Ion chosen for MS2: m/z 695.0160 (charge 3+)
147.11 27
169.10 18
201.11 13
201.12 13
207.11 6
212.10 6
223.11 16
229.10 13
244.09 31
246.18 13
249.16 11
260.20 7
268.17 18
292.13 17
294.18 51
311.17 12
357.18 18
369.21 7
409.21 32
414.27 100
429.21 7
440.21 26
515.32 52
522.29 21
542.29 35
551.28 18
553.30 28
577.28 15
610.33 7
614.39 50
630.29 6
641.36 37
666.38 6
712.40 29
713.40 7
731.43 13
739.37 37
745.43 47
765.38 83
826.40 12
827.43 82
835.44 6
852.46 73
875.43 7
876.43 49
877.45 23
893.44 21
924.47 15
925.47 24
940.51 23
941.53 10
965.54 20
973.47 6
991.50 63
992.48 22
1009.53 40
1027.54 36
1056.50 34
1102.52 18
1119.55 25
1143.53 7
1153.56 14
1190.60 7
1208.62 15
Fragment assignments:
  147.11 y1 +K
  294.18 y2 +F
  409.21 y3 +D
  522.29 y4 +I
  765.38 y7 +AGD
  893.44 y8 +Q
  1056.50 y9 +Y
  1143.53 y10 +S
  429.21 b5
  542.29 b6 +I
  641.36 b7 +V
  712.40 b8 +A
  827.43 b9 +D
  940.51 b10 +L
  1027.54 b11 +S
  1190.60 b12 +Y
  875.43 y8-H2O
  169.10 b2-NH3
  1009.53 b11-H2O
  201.12 internal-LS
  244.09 internal-GGE
  292.13 internal-YQ
  357.18 internal-GGEI
Candidate: KGGGEIVADLSYQAGDIDFK
ID confidence: confident
Molecular formula: C92H143N23O32
Monoisotopic mass: 2082.0269 Da
Mass error: -0.4 ppm
Matched intensity: 42%
Bonds covered: 13 of 19
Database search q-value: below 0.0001
Protein match: Ethanolamine utilization protein EutJ (B9G79_02545, A0A1Z3N4X3)
Residues: 187-206
Measured neutral mass: 2082.026 Da
Order not shown by the fragments: K1-E5, A14-D16
Likely co-fragmented peptide: GNKPNVELIQDMMVTPAVK, 3+, precursor 695.37. Ions: y2 246.18, y4 414.27, y5 515.32, b6 610.33, y6 614.39, b7 739.37, y7 745.43, b8 852.46, b9 965.54, y9 991.50, y10 1119.55, b11 1208.62

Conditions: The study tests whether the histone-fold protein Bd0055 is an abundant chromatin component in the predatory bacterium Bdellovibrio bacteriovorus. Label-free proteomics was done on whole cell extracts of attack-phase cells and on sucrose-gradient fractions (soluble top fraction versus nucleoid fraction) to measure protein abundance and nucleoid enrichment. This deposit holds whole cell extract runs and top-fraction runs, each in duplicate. Proteolysis was carried out with trypsin. The method of fragmentation was HCD.